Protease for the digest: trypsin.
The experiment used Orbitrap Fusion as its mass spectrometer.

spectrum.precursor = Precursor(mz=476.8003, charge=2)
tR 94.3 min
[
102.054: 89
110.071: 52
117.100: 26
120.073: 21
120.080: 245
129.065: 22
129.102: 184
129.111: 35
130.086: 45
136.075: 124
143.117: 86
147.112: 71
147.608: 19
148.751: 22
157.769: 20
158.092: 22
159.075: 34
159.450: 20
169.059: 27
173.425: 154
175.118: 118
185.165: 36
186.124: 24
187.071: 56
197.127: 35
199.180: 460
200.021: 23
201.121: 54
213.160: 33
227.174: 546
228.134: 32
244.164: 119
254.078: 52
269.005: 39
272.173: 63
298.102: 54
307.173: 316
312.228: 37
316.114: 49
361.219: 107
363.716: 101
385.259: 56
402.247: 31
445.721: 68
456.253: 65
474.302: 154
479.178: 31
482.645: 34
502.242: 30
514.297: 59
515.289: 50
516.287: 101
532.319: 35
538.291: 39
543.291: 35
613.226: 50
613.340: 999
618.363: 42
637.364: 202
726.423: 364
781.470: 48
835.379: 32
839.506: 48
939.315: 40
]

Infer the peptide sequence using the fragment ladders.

The precursor sits at m/z 476.8003 with charge 2+, so the neutral mass is 951.586 Da.

y ions: C-terminus first, starting mass water plus a proton (19.018):
y1 175.118: +156.100 = R
y3 402.247: +227.129 = a mass that would fit A + R, or L/I + N, or Q + V
y4 516.287: +114.040 = N
y5 613.340: +97.053 = P
y6 726.423: +113.083 = L/I
y7 839.506: +113.083 = L/I
Remaining mass between the last y ion and MH+: 113.09 = L/I

That gives LLLPN[227.129]R; these steps do not settle the rest. Read L as L or I.

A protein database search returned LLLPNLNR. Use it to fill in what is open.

227.129: LN, 227.127 by calculation
Total: 951.587 Da calculated, 951.586 Da from the precursor.

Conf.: 0.99
Assigned peaks: 158.092 (y(1)-NH3); 175.118 (y(1)); 199.180 (a(2)); 227.174 (b(2)); 228.134 (internal NL); 307.173 (y(5)(2+)); 363.716 (y(6)(2+)); 402.247 (y(3)); 516.287 (y(4)); 613.340 (y(5)); 726.423 (y(6)); 839.506 (y(7))